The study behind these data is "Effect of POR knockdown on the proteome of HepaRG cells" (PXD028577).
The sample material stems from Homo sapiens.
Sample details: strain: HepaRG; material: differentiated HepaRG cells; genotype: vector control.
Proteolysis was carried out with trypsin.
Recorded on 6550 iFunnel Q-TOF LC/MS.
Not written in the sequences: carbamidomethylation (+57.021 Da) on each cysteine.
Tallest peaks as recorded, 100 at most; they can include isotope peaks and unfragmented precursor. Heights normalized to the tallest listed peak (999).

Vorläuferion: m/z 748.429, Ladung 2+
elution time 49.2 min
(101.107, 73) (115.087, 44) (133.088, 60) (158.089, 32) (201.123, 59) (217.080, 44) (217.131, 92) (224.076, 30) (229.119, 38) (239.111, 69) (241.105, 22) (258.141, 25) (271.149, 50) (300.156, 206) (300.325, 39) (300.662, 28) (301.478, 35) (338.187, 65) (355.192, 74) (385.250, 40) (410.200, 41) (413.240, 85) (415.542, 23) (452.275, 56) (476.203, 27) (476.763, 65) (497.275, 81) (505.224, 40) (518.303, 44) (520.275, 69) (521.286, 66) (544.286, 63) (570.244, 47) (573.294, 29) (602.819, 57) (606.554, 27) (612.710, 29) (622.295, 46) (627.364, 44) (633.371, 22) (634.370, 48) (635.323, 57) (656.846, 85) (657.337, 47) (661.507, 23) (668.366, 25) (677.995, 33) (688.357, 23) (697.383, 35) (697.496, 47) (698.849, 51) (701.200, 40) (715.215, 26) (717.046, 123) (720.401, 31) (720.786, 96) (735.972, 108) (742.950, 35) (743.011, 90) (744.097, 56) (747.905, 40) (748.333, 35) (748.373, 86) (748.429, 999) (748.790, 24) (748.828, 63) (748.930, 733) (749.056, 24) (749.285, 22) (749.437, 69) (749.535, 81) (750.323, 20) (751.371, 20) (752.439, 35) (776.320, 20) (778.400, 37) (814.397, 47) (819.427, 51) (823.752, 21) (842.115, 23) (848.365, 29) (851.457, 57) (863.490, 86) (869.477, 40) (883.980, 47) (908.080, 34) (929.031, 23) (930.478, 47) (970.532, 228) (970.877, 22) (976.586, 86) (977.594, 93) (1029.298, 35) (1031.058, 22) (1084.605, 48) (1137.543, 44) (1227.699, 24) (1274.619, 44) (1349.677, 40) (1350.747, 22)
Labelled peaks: 520.275 -> y4, 633.371 -> y5 +L, 869.477 -> y7 +HV, 970.532 -> y8 +T, 634.370 -> y11^2 +ALI, 229.119 -> b2 +LD, 300.156 -> b3 +A, 413.240 -> b4 +L, 627.364 -> b6 +IT, 863.490 -> b8 +HV, 976.586 -> b9 +L, 258.141 -> y2-H2O, 476.763 -> y8-H2O^2, 201.123 -> a2, 748.429 -> parent^2, 101.107 -> Imm-K, 748.930 -> parent^2 13C, 749.437 -> parent^2 13C2, 977.594 -> b9 13C
Match: LDALITHVLPFEK
Est. probability: 99%
Modified residues: none; Molecular formula: C71H114N16O19; Calculated mass: 1494.8446 Da; Backbone bonds with an ion: 7 of 12; Neutral mass: 1494.843 Da; Order taken from the database: L1-D2, H7-V8, P10-K13